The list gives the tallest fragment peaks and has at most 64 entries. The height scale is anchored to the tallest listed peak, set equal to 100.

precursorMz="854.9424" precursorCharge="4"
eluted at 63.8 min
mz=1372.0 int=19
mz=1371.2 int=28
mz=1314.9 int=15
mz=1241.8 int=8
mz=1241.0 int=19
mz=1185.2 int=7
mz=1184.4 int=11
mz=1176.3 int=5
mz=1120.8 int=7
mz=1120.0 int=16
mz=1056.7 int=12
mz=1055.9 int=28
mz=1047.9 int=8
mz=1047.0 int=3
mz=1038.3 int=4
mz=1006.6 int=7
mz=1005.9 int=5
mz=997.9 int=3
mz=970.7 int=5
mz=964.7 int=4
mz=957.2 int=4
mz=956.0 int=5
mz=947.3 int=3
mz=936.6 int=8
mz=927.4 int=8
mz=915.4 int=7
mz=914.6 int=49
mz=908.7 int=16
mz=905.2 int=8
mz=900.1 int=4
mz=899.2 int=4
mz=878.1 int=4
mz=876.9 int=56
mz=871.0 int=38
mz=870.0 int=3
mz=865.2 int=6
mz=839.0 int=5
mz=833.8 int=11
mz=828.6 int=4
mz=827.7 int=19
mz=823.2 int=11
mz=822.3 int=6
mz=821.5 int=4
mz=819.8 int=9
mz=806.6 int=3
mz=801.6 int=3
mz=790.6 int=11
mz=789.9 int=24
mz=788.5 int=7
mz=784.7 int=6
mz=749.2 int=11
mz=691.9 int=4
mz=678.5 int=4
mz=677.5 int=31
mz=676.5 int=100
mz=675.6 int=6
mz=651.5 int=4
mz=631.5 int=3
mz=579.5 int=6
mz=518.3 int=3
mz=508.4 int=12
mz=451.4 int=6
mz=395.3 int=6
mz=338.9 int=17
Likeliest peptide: [TMTpro]-GGPPGQFHDNAN[Deamidated]GGQNGTVQEIM[Oxidation]IPAGK[TMTpro] [medium, 65%]; [TMTpro]-GGPPGQFHDNANGGQN[Deamidated]GTVQEIM[Oxidation]IPAGK[TMTpro] [very low, 25%]
Source protein: Far upstream element-binding protein 2 (KHSRP, Q92945) | Measured neutral mass: 3415.740 Da
Peak annotations, taking the likeliest candidate: [(338.9, "y4 2+"), (451.4, "y1"), (508.4, "y2"), (579.5, "y3"), (676.5, "y4"), (677.5, "y4 isotope"), (749.2, "b12 2+"), (789.9, "y5"), (806.6, "b14 2+"), (927.4, "b16 2+"), (936.6, "y6"), (956.0, "b17 2+"), (1006.6, "b18 2+"), (1055.9, "b19 2+"), (1120.0, "b20 2+"), (1184.4, "b21 2+"), (1241.0, "b22 2+"), (1314.9, "b23 2+"), (1371.2, "b24 2+")]

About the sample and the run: Species sampled: Homo sapiens. Conditions of this sample: strain: Ramos; material: cells. Digestion enzyme: trypsin. Fragmentation technique: CID. Low-resolution MS/MS; allow 0.5 m/z on fragment masses.